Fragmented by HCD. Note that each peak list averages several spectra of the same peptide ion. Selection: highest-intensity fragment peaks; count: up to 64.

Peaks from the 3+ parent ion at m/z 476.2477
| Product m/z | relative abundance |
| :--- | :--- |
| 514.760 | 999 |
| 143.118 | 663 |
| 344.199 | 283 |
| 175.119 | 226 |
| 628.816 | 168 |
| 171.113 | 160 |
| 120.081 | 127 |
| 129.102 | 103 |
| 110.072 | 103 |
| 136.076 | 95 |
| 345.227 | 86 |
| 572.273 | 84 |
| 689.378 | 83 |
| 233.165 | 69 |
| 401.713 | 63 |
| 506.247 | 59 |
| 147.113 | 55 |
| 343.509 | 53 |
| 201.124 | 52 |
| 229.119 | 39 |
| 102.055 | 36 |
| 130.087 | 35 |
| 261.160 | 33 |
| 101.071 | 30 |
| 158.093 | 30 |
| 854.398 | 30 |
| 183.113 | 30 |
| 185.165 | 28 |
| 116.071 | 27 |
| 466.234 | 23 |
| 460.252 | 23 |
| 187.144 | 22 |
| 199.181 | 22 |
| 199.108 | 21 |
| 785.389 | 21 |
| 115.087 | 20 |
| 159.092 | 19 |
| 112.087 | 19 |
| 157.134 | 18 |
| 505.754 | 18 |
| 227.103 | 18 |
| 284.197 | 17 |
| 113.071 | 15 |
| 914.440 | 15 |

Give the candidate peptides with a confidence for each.
GILDPEDARDAVR
Confidence in the match: 0.99
Next best: none

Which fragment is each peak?
514.760: y9 2+
143.118: a2
344.199: y6 2+
175.119: y1
628.816: y11 2+
171.113: b2
345.227: y3
572.273: y10 2+
401.713: y7 2+
506.247: y9-NH3 2+
201.124: internal LD-CO
229.119: internal LD
102.055: immonium E
158.093: y1-NH3
466.234: y8 2+
460.252: y4
199.108: internal PE-CO
785.389: y7-NH3
112.087: immonium R-NH3
505.754: y9-H2O 2+
227.103: internal PE
284.197: b3
914.440: y8-NH3

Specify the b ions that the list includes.
b2 and b3.

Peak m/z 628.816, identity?
The ion y11 2+ gives the peak at m/z 628.816; it corresponds to the last 11 residues (LDPEDARDAVR), charge 2+.